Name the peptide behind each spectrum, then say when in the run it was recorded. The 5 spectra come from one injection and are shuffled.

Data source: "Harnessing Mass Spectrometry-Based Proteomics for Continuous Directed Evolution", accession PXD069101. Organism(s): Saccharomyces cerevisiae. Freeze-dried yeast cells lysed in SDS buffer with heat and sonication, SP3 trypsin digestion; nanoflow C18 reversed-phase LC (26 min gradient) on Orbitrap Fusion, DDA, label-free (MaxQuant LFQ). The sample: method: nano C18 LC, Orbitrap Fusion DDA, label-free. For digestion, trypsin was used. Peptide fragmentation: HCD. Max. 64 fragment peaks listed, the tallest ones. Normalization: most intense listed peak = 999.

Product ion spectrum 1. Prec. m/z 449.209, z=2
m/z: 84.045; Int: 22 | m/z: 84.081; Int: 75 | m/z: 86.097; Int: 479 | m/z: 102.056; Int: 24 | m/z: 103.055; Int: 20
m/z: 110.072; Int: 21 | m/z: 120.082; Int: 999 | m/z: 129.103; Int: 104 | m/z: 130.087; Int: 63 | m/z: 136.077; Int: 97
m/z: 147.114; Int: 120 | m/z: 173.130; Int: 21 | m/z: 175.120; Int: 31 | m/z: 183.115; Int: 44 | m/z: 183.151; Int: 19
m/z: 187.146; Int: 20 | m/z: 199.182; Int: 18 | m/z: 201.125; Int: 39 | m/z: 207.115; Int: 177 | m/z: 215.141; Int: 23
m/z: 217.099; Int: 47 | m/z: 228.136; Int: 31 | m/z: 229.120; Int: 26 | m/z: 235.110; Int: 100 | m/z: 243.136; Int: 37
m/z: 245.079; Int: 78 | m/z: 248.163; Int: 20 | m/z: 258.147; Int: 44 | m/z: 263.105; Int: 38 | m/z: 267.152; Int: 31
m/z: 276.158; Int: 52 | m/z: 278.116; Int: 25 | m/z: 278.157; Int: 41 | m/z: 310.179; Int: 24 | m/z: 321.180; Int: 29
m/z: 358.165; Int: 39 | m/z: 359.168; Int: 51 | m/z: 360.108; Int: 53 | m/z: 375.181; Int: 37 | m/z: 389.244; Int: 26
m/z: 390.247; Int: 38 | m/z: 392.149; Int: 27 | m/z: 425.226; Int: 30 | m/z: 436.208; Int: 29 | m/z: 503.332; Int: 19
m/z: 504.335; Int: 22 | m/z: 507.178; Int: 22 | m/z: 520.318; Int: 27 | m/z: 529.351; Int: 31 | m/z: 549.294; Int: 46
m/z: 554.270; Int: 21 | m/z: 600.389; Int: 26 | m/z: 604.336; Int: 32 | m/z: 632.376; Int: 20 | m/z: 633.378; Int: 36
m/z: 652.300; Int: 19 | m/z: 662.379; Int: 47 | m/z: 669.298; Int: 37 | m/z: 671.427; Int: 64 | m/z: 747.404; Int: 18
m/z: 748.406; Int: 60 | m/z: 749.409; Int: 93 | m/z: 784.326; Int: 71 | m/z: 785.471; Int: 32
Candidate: LDDEFMK
Conf.: 99%
Explained peaks:
84.045,Imm-E-H2O
84.081,Imm-K-NH3
86.097,Imm-L/I
102.056,Imm-E
120.082,Imm-F
129.103,y1-H2O
130.087,y1-NH3
147.114,y1
201.125,a2
229.120,b2
245.079,internal DE
278.157,y2
360.108,internal DDE
392.149,internal DEF
425.226,y3
507.178,internal DDEF
554.270,y4
669.298,y5
784.326,y6
RT: 13.9 min

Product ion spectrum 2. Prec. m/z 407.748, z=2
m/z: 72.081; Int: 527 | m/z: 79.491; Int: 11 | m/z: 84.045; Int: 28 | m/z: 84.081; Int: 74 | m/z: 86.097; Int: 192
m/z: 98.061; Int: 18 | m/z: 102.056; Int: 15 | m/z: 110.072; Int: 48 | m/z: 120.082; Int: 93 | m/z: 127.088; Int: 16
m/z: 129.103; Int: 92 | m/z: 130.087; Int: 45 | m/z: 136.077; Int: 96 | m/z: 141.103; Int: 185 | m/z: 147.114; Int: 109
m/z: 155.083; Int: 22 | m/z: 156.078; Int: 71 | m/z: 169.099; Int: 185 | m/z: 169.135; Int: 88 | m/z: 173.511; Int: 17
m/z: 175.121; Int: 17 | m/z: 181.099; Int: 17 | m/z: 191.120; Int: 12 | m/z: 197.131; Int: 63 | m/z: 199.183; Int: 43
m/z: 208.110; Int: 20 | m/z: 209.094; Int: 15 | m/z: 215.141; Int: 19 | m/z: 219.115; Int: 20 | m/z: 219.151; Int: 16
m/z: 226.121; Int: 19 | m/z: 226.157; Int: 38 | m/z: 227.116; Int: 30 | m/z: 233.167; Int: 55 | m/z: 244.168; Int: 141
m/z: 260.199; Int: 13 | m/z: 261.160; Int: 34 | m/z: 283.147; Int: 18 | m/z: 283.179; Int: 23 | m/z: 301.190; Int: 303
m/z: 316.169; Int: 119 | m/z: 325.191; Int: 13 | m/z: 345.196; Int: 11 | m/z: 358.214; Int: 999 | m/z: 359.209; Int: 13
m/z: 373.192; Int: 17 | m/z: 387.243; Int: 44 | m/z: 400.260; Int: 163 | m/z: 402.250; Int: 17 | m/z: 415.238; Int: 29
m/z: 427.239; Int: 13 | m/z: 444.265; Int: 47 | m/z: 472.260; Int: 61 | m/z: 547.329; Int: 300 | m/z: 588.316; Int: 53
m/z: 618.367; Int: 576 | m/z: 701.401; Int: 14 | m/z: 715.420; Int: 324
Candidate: VPAFVGPK
Conf.: 99%
Explained peaks:
72.081,Imm-V
84.081,Imm-K-NH3
120.082,Imm-F
127.088,internal GP-CO
129.103,y1-H2O
130.087,y1-NH3
141.103,internal PA-CO
147.114,y1
155.083,internal GP
169.099,internal PA
169.135,a2
191.120,internal AF-CO
197.131,b2
219.115,internal AF
226.157,y2-H2O
244.168,y2
283.179,y3-H2O
301.190,y3
316.169,internal PAF
358.214,y7++
387.243,a4
400.260,y4
415.238,b4
472.260,internal PAFVG
547.329,y5
618.367,y6
715.420,y7
RT: 12.1 min

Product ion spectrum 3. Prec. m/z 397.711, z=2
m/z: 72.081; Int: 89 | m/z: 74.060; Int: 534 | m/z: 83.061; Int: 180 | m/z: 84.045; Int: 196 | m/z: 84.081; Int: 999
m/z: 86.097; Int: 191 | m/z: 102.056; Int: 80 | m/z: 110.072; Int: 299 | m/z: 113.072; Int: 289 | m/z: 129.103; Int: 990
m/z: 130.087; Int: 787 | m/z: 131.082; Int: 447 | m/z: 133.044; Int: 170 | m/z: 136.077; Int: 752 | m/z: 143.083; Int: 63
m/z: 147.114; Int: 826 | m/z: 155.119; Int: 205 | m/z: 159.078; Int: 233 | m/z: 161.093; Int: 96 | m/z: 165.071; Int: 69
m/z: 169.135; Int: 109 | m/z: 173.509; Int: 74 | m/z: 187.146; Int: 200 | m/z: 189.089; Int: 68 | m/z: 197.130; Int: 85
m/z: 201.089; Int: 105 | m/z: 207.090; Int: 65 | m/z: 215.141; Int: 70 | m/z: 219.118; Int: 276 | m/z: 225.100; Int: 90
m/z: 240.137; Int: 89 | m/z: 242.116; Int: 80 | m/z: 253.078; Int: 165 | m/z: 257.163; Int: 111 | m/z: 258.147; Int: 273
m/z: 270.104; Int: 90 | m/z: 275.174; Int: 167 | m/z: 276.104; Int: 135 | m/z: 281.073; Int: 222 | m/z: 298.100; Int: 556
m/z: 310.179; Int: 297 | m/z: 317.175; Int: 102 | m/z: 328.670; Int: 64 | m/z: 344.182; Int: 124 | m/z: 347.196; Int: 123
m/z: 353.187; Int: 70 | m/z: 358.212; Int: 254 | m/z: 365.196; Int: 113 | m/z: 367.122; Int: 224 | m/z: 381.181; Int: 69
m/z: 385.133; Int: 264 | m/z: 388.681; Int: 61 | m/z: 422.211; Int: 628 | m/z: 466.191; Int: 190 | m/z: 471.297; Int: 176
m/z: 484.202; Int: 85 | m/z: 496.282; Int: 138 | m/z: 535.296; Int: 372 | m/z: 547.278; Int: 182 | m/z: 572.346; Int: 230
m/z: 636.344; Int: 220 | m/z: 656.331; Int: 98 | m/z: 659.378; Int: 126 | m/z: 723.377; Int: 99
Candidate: ASTIM(ox)QK
Conf.: 99%
Explained peaks:
74.060,Imm-T
84.045,Imm-Q-NH3
84.081,Imm-K-NH3
86.097,Imm-L/I
129.103,y1-H2O
130.087,y1-NH3
131.082,a2
147.114,y1
159.078,b2
242.116,b3-H2O
257.163,y2-H2O
258.147,y2-NH3
275.174,y2
353.187,y6-H2O++
358.212,y3-CH4SO
422.211,y3
471.297,y4-CH4SO
535.296,y4
572.346,y5-CH4SO
636.344,y5
659.378,y6-CH4SO
723.377,y6
RT: 6.4 min

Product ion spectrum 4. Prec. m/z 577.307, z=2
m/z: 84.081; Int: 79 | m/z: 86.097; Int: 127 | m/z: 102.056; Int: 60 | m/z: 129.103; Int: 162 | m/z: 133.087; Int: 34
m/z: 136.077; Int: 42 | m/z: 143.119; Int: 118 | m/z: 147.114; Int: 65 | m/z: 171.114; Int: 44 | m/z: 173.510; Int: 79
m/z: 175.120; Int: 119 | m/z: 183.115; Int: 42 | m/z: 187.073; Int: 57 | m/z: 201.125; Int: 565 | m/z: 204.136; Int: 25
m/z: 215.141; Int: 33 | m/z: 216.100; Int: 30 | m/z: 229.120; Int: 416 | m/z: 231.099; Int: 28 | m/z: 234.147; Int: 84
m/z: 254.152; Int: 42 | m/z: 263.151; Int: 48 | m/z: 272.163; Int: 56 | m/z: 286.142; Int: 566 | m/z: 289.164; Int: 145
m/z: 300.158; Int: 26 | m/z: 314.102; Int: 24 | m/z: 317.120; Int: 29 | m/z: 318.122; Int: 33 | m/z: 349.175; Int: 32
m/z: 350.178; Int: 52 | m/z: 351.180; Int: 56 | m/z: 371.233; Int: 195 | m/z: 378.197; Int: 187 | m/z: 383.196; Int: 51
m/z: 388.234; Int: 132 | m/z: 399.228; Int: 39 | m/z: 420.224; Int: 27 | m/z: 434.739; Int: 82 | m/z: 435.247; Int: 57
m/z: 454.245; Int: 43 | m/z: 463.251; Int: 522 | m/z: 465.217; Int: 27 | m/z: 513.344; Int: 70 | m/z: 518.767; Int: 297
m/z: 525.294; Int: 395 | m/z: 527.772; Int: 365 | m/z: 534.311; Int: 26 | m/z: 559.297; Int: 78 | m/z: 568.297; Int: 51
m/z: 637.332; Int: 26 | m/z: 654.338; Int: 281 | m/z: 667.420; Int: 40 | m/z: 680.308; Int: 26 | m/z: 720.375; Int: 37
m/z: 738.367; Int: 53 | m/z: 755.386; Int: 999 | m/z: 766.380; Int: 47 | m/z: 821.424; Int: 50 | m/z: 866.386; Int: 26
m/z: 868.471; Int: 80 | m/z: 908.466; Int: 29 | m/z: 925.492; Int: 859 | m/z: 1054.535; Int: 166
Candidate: VEGITEHVNR
Conf.: 99%
Explained peaks:
86.097,Imm-L/I
102.056,Imm-E
143.119,internal GI-CO
171.114,internal GI
175.120,y1
187.073,internal EG
201.125,a2
215.141,internal IT
229.120,b2
231.099,internal TE
254.152,internal GIT-H2O
272.163,internal GIT
286.142,b3
289.164,y2
300.158,internal EGI
351.180,internal HVN
371.233,a4
378.197,y6++
388.234,y3
399.228,b4
434.739,y7++
454.245,y8-H2O++
463.251,y8++
518.767,y9-H2O++
525.294,y4
527.772,y9++
568.297,precursor-H2O++
654.338,y5
755.386,y6
766.380,b7
868.471,y7
908.466,y8-NH3
925.492,y8
1054.535,y9
RT: 8.8 min

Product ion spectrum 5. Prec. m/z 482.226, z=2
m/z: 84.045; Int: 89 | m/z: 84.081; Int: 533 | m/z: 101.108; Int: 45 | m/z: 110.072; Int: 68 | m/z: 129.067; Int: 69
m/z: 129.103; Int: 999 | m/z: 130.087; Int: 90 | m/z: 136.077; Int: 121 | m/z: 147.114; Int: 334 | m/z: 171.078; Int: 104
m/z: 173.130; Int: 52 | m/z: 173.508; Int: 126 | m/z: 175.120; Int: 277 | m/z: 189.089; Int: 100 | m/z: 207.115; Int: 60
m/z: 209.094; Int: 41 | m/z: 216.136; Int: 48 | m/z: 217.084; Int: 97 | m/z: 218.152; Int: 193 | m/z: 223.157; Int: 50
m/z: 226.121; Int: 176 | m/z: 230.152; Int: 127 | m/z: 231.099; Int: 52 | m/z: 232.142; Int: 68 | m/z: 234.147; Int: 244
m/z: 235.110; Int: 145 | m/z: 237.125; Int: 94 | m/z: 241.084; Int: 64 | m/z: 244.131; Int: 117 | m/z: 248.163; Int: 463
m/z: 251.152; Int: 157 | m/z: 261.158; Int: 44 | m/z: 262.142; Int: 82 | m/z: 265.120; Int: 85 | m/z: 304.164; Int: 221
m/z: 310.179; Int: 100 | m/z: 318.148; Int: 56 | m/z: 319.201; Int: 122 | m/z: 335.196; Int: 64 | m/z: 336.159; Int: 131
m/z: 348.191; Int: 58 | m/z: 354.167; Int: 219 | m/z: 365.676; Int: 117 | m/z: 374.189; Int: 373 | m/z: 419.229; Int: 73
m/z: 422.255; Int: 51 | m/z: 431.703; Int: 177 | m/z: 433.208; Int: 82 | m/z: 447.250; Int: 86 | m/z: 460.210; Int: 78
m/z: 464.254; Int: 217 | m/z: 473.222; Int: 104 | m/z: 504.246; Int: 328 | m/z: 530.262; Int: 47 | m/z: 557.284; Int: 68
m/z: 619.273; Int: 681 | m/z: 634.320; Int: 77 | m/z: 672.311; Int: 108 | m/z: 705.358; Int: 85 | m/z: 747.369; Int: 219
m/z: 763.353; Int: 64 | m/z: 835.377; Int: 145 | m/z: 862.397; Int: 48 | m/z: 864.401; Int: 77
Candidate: TDKDAEER
Conf.: 99%
Explained peaks:
84.045,Imm-E-H2O
84.081,Imm-K-NH3
101.108,Imm-K
175.120,y1
189.089,a2
217.084,b2
304.164,y2
365.676,y6-NH3++
374.189,y6++
431.703,y7++
433.208,y3
460.210,b4
473.222,precursor-H2O++
504.246,y4
619.273,y5
747.369,y6
862.397,y7
RT: 5.8 min